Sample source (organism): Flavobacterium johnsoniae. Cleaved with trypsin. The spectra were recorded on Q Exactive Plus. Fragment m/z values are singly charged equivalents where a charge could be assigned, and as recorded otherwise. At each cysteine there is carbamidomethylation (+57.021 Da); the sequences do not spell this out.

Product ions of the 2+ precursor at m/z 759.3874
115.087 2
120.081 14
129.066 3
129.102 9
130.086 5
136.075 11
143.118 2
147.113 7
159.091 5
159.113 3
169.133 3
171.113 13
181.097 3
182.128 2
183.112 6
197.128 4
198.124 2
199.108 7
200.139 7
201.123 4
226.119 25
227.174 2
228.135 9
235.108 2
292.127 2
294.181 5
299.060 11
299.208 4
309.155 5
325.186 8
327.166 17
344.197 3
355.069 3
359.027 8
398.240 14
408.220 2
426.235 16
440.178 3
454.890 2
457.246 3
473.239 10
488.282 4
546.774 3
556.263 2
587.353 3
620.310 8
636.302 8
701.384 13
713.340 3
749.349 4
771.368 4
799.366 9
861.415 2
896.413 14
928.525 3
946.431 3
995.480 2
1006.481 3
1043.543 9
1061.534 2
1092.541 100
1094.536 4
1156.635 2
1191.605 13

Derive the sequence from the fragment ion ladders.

Precursor m/z 759.3874, charge 2+, neutral mass 1516.760 Da.

y series read C-terminus first; origin at water plus a proton (19.018):
y1 147.113: +128.095 = K
y2 294.181: +147.068 = F
y3 457.246: +163.065 = Y
y4 620.310: +163.064 = Y
y5 749.349: +129.039 = E
y6 896.413: +147.064 = F
y7 995.480: +99.067 = V
y8 1092.541: +97.061 = P
y9 1191.605: +99.064 = V
Last y ion to whole peptide (MH+): 326.16 = a gap (residues unknown)

b series from the N-terminal end, starting value H+ (1.007):
b2 199.108: +198.101 = a mass that would fit P + T
b3 327.166: +128.058 = Q
b4 426.235: +99.069 = V
b ion 1061.534: +635.299 = a gap (residues unknown)
How far from the last b ion to MH+ minus water? 438.22 = a gap (residues unknown)

The steps fix {198.101}QVPVFEYYFK, where a mass stands for residues that they leave open.

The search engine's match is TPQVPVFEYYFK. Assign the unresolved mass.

TP weighs 198.100, for the gap of 198.101.
Whole peptide: calculated 1516.760 Da, measured 1516.760.

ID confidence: 0.99
Assigned peaks:
147.113 y1 +K
294.181 y2 +F
457.246 y3 +Y
620.310 y4 +Y
749.349 y5 +E
896.413 y6 +F
995.480 y7 +V
1092.541 y8 +P
546.774 y8 2+
1191.605 y9 +V
199.108 b2 +TP
327.166 b3 +Q
426.235 b4 +V
1061.534 b9
129.102 y1-H2O
130.086 y1-NH3
181.097 b2-H2O
309.155 b3-H2O
408.220 b4-H2O
171.113 a2
398.240 a4
169.133 VP-CO internal
197.128 VP internal
198.124 PQ-CO internal
200.139 QV-CO internal
226.119 PQ internal
228.135 QV internal
325.186 PQV internal
344.197 PVF internal
473.239 PVFE internal
636.302 PVFEY internal
799.366 PVFEYY internal
120.081 F immonium
136.075 Y immonium